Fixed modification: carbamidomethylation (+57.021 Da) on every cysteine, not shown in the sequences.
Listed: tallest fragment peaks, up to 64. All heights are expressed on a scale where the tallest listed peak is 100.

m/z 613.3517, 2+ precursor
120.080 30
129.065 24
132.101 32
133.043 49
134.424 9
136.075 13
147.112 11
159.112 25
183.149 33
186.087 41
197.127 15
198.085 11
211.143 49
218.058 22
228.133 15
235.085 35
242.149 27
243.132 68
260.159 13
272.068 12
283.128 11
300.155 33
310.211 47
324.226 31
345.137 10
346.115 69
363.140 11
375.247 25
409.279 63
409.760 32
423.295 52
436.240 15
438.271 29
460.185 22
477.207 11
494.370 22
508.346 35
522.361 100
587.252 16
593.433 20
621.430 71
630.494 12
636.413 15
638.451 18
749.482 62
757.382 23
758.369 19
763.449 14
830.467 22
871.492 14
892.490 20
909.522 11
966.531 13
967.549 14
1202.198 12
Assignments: 132.101: y1 +L; 260.159: y2 +Q; 477.207: y4 +CG; 211.143: b2 +LP; 324.226: b3 +I; 423.295: b4 +V; 522.361: b5 +V; 621.430: b6 +V; 749.482: b7 +Q; 909.522: b8 +C; 966.531: b9 +G; 242.149: y2-H2O; 243.132: y2-NH3; 300.155: y3-NH3; 460.185: y4-NH3; 892.490: b8-NH3; 183.149: a2; 494.370: a5; 593.433: a6; 186.087: internal GQ; 218.058: internal CG; 228.133: internal VQ; 310.211: internal PIV; 346.115: internal QCG; 409.279: internal PIVV; 508.346: internal PIVVV; 133.043: imm C(cam)
ID: LPIVVVQCGQL
Match confidence: high
Precursor error: -1.0 ppm
Share of listed intensity explained: 67%
Source protein: Peptidyl-prolyl cis-trans isomerase 11 (cyn-11, P52018)
Protein positions: 173-183
Species: Caenorhabditis elegans
Precursor neutral mass: 1224.689 Da

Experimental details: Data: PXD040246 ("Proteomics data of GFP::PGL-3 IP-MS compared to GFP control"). Sample organism: Caenorhabditis elegans. Sample details: material: embryos; treatment: heat stress (26 °C); extract: GFP-Trap immunoprecipitation. Digested with trypsin. Instrument and fragmentation method: Orbitrap Exploris 480, HCD.